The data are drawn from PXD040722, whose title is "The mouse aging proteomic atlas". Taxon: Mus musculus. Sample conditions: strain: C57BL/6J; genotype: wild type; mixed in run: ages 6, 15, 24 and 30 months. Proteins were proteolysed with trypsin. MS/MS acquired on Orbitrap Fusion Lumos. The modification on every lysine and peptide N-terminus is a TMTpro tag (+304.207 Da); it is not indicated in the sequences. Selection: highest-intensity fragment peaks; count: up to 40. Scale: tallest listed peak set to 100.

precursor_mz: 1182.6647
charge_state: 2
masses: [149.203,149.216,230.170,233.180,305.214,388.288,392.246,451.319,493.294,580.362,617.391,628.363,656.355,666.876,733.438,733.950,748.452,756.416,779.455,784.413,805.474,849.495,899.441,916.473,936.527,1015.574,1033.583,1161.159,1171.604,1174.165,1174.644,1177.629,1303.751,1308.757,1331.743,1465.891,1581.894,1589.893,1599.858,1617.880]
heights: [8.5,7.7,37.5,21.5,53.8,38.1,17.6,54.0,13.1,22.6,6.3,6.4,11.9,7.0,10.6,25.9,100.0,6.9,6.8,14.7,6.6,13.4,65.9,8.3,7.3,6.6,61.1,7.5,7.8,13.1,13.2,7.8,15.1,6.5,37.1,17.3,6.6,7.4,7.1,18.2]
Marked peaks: 451.319 [y1], 580.362 [y2], 748.452 [y4], 849.495 [y5], 936.527 [y6], 1033.583 [y7], 1465.891 [y8], 392.246 [b1], 493.294 [b2], 656.355 [b3], 784.413 [b4], 899.441 [b5], 1331.743 [b6], 1015.574 [y7-H2O], 1599.858 [b9-NH3], 628.363 [a3], 756.416 [a4], 1303.751 [a6], 617.391 [int. KPS], 305.214 [cleaved tag]
Assignment: STYQDKPSTPAEK
Estimated confidence: almost certain, 99%
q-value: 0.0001 | Source protein: Calpastatin (Cast, P51125) | Protein's organism: Mus musculus | Measured neutral mass: 2363.315 Da